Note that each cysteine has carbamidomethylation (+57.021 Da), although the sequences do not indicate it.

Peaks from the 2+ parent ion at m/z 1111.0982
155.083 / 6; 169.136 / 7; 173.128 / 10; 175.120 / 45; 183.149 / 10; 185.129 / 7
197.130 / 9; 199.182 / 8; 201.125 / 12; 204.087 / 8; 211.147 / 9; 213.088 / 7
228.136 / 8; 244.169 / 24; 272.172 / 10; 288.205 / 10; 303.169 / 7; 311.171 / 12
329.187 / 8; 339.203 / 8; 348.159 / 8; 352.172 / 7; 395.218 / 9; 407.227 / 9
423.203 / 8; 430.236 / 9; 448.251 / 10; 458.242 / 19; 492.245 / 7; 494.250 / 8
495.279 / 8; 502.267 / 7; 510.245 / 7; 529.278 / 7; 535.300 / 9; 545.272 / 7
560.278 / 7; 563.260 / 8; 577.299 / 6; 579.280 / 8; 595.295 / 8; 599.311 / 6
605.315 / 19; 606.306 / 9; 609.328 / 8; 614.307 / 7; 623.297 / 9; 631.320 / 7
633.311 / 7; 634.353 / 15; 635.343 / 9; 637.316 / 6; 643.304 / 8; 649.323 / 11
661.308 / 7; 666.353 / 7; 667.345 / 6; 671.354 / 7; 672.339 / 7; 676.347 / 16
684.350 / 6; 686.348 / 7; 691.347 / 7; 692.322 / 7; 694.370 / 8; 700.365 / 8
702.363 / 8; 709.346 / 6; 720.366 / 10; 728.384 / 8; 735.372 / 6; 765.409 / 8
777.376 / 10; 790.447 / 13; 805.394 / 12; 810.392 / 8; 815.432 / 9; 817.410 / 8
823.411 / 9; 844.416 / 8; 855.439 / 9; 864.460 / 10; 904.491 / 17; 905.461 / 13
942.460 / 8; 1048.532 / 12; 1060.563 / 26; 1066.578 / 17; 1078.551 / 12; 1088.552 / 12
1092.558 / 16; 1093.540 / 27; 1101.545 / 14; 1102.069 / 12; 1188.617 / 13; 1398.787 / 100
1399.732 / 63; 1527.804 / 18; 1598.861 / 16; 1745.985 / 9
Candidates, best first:
* SIAGFFAEPIQGVNGVVQYPK | very high
Calculated mass: 2220.1579 Da
Explained intensity: 36%
Bond coverage: 12 of 20
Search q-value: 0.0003
Protein: Alanine--glyoxylate aminotransferase 2, mitochondrial (AGXT2, Q9BYV1)
Assigned peaks: 244.169 -> y2 +PK, 407.227 -> y3 +Y, 634.353 -> y5 +VQ, 790.447 -> y7 +GV, 904.491 -> y8 +N, 1060.563 -> y10 +GV, 1188.617 -> y11 +Q, 1398.787 -> y13 +PI, 1527.804 -> y14 +E, 1598.861 -> y15 +A, 201.125 -> b2 +SI, 329.187 -> b4 +AG, 694.370 -> b7 +FFA, 823.411 -> b8 +E, 864.460 -> y16-H2O^2+, 311.171 -> b4-H2O, 458.242 -> b5-H2O, 605.315 -> b6-H2O, 676.347 -> b7-H2O, 805.394 -> b8-H2O, 173.128 -> a2, 1102.069 -> prec-H2O^2+, 339.203 -> internal-PIQ, 348.159 -> internal-FAE, 423.203 -> internal-AGFF

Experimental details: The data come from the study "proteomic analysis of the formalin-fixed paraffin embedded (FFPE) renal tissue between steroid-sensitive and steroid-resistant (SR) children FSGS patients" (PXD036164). The sample material stems from Homo sapiens. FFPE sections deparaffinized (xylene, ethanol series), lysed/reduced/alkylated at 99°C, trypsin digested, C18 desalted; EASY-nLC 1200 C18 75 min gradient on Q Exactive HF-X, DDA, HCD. Experimental condition: material: kidney biopsy, formalin-fixed paraffin-embedded; clinical group: focal segmental glomerulosclerosis (children). Proteolytic enzyme: trypsin. Fragmentation method: HCD.